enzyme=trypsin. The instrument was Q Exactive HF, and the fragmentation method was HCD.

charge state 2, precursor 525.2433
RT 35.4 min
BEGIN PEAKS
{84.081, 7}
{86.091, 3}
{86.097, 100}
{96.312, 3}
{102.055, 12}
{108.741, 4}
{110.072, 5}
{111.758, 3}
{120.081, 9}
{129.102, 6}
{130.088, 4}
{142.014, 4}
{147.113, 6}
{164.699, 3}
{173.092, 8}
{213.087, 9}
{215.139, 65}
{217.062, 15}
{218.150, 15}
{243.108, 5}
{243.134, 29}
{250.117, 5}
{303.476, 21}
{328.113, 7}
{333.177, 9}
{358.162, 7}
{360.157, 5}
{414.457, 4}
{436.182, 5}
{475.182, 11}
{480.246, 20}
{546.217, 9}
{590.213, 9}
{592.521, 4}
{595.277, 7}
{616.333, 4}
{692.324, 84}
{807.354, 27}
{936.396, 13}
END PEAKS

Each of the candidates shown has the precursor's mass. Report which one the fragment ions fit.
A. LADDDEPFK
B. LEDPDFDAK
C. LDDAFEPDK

LEDPDFDAK, listed as B. Compare the matched b and y ions: 2 for A, 10 for B and 2 for C.

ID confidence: confident
Annotated peaks: 86.097 -> L/I immonium, 692.324 -> y6+, 215.139 -> a2+, 243.134 -> b2+, 807.354 -> y7+, 480.246 -> y4+, 218.150 -> y2+, 936.396 -> y8+, 102.055 -> E immonium, 475.182 -> internal DPDF, 213.087 -> internal DP, 120.081 -> F immonium, 546.217 -> internal PDFDA, 333.177 -> y3+, 328.113 -> internal DPD, 358.162 -> b3+, 595.277 -> y5+, 84.081 -> K-NH3 immonium, 129.102 -> y1-H2O+, 147.113 -> y1+, 360.157 -> internal PDF, 130.088 -> y1-NH3+